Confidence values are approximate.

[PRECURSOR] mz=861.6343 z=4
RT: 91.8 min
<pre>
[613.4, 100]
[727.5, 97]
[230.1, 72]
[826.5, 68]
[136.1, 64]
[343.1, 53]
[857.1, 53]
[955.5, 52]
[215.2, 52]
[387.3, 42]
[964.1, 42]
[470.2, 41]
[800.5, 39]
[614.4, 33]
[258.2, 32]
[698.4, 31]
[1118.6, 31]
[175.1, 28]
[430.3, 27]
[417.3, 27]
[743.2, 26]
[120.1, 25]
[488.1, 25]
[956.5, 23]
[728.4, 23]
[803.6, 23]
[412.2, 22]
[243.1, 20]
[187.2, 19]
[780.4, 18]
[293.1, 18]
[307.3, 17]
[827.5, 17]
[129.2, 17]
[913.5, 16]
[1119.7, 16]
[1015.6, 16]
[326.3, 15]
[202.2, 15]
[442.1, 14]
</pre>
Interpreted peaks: 120.1 imm. F; 136.1 imm. Y; 175.1 y1; 230.1 b2; 307.3 y5++; 343.1 b3; 412.2 b4-H2O; 417.3 y3; 430.3 b4; 613.4 y5; 614.4 y5 M+1; 727.5 y6; 728.4 y6 M+1; 803.6 y13++; 826.5 y7; 827.5 y7 M+1; 857.1 precursor-H2O++++; 955.5 y8; 956.5 y8 M+1; 1118.6 y9; 1119.7 y9 M+1
Candidates:
#1 NDLSYAGNFLNM[Oxidation]M[Oxidation]FSTPC[Carbamidomethyl]ETYEVNPVLER (probable)
Elemental formula: C149H223N37O51S3
Error: -2.2 ppm
Intensity explained: 64%
Measured neutral mass: 3442.508 Da
Residues whose order the peaks leave open: N1-D2, Y5-T16, P17-T20, P25-V26, L27-E28

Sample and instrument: Experimental condition: organism: Salmonella enterica serovar Typhimurium; material: cells; medium: M9CA medium with glucose. Protease: trypsin. Instrument | Orbitrap Fusion Lumos. Fragment masses are of low resolution, good to about 0.5 m/z.